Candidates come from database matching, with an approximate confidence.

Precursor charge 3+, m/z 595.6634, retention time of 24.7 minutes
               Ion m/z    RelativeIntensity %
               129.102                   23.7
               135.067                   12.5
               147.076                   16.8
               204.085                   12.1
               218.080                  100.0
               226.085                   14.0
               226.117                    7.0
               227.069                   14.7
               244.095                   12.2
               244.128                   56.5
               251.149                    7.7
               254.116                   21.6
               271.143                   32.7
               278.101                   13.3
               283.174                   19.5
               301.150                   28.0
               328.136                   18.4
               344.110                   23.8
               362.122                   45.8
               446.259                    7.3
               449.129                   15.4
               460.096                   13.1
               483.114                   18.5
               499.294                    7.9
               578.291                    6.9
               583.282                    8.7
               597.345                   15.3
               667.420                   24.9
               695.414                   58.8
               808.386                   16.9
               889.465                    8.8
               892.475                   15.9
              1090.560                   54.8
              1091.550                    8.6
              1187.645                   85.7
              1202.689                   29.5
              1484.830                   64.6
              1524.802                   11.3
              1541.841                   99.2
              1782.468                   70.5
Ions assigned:
147.076: y1+
244.128: y2+
301.150: y3+
583.282: y6+
808.386: y9+
1090.560: y12+
499.294: b5+
695.414: b7+
1202.689: b13+
1484.830: b16+
1541.841: b17+
226.117: b2-NH3+
1524.802: b17-NH3+
667.420: a7+
283.174: internal PGK
Assignment: NKKGAPVPGKPGAPGQGPQ (confidence 90%)
Chemical formula: C78H129N25O23
Calculated mass: 1783.9693 Da
Matched intensity: 45%
Cleavages seen: 7 of 18
Neutral mass: 1783.968 Da

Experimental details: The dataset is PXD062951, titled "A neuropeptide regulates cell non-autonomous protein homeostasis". Taxon: Caenorhabditis elegans. Conditions of this sample: material: whole worms (adult hermaphrodites); time: day 2 of adulthood; medium: liquid culture with E. coli OP50; extract: methanol/water/acetic acid peptide extract, delipidated, size-excluded, C18 desalted. Digestion protocol: none (no protease). Measurements were performed with Q Exactive as the instrument.